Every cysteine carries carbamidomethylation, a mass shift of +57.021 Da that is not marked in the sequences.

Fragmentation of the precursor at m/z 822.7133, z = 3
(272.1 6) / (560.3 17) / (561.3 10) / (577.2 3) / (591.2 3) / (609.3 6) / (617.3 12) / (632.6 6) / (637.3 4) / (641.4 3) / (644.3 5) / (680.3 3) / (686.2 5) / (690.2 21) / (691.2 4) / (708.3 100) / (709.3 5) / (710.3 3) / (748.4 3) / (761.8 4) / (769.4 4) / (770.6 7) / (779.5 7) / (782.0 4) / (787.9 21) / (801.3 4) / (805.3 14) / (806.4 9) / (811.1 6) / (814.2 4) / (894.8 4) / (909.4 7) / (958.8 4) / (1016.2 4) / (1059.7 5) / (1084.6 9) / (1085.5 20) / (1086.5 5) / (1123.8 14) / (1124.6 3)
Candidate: KVDNALQSGNSQESVTEQDSKDS
ID confidence: 90%
Runners-up: none
Modified residues: none; Elemental formula: C97H160N30O45; Theoretical neutral mass: 2465.1154 Da; Backbone bonds with an ion: 7 of 22; Observed mass: 2465.118 Da; Cleavage: one end was not made by the enzyme
Peaks accounted for: 787.9 is b22+++, 1123.8 is b21++, 909.4 is y8+, 779.5 is b15++, 1059.7 is b20++, 1016.2 is b19++, 769.4 is b7+, 641.4 is b6+

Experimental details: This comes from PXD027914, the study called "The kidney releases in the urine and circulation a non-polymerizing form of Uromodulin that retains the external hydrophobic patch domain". The specimen is from Homo sapiens. Sample details: method: Orbitrap Fusion Lumos, chymotrypsin digest, CID. The proteins had been digested by chymotrypsin. The technique used to fragment the peptides was CID. Fragment masses are of low resolution, good to about 0.5 m/z.